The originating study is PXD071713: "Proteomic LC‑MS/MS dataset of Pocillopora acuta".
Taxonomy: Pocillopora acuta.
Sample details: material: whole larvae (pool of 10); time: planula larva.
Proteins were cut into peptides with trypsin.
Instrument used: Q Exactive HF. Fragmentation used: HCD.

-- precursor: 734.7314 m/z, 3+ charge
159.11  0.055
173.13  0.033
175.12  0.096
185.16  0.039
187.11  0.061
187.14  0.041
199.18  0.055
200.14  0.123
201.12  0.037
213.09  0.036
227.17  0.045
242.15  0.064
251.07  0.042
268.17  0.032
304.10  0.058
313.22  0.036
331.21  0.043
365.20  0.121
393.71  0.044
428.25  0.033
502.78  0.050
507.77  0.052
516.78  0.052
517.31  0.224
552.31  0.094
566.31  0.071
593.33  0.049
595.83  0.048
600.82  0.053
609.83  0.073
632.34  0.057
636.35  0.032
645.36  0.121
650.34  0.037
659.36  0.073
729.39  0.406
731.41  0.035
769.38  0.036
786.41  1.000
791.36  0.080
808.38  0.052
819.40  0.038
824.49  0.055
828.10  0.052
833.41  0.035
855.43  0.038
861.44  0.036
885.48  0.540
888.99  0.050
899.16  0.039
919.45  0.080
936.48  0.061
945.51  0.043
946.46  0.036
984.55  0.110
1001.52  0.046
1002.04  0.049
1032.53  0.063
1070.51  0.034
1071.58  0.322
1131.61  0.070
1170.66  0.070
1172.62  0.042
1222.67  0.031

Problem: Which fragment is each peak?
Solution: y8 (786.41), y9 (885.48), y7 (729.39), y11 (1071.58), y5 (517.31), b2 (200.14), y7 2+ (365.20), y10 (984.55), y1 (175.12), b8 (919.45), b7 (791.36), b11 2+ (609.83), b12 2+ (659.36), b10 2+ (566.31), y12 (1170.66), b10 (1131.61), b9 (1032.53), b18 2+ (936.48), VS internal (187.11), y6 (632.34), VS-CO internal (159.11), b11-H2O 2+ (600.82), b9 2+ (516.78), b9-H2O 2+ (507.77), y19 2+ (1002.04), y8 2+ (393.71), y3 (331.21), b12-H2O 2+ (650.34), b3 (313.22), y8-NH3 (769.38), PD internal (213.09), b4 (428.25)

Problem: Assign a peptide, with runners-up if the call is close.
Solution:
* AKIDM(ox)TDKLVSVVGPDSVVGR - confident

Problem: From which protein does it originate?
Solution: Superoxide dismutase [Cu-Zn] (pdam_00010743, A0A3M6UXU8, Pocillopora damicornis), residues 96 to 116; the same sequence is also encoded elsewhere (other genes: 1).